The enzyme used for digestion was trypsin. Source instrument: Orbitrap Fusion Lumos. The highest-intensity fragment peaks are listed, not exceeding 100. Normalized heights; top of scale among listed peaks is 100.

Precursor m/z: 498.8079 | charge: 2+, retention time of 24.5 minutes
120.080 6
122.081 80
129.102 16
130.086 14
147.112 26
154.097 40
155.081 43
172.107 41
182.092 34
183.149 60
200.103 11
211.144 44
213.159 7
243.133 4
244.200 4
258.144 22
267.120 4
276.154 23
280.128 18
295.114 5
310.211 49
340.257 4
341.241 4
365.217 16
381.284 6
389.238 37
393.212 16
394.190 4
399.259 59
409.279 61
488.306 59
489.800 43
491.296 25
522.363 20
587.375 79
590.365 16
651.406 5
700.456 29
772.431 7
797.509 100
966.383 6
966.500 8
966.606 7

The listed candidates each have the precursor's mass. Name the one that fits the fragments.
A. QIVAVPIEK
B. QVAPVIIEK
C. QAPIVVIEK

Answer: C (QAPIVVIEK). b and y ion matches: 3 for A, 3 for B and 9 for C.

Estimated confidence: 0.99
Peak assignments: [(147.112, "y1"), (276.154, "y2"), (389.238, "y3"), (488.306, "y4"), (587.375, "y5"), (700.456, "y6"), (797.509, "y7"), (399.259, "y7++"), (200.103, "b2"), (129.102, "y1-H2O"), (130.086, "y1-NH3"), (258.144, "y2-H2O"), (182.092, "b2-H2O"), (280.128, "b3-NH3"), (393.212, "b4-NH3"), (491.296, "b5-H2O"), (590.365, "b6-H2O"), (172.107, "a2"), (489.800, "p-H2O++"), (183.149, "internal PI-CO"), (211.144, "internal PI"), (213.159, "internal IV"), (243.133, "internal IE"), (310.211, "internal PIV"), (409.279, "internal PIVV"), (522.363, "internal PIVVI"), (651.406, "internal PIVVIE")]